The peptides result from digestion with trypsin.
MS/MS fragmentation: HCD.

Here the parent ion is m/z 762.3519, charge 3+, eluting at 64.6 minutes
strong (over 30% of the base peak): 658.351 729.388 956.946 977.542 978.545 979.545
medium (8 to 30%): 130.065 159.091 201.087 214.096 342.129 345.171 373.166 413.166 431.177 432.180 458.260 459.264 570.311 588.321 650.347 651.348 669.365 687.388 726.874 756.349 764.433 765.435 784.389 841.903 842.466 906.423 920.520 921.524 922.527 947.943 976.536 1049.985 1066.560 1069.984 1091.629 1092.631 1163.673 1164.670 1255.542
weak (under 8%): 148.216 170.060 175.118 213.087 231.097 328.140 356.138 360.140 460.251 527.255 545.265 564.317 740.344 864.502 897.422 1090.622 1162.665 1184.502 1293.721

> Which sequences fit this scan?
#1 WWTEDDDGTISHLAPTPSTR (near certain)

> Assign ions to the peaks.
159.091 is Imm-W; 175.118 is y1; 213.087 is int. TE-H2O; 231.097 is int. TE; 345.171 is a2; 373.166 is b2; 460.251 is y4; 658.351 is y6; 669.365 is y13++; 726.874 is y14++; 729.388 is y7; 756.349 is p-H2O+++; 784.389 is y15++; 841.903 is y16++; 842.466 is y8; 897.422 is y17-H2O++; 906.423 is y17++; 947.943 is y18-H2O++; 956.946 is y18++; 1049.985 is y19++; 1066.560 is y10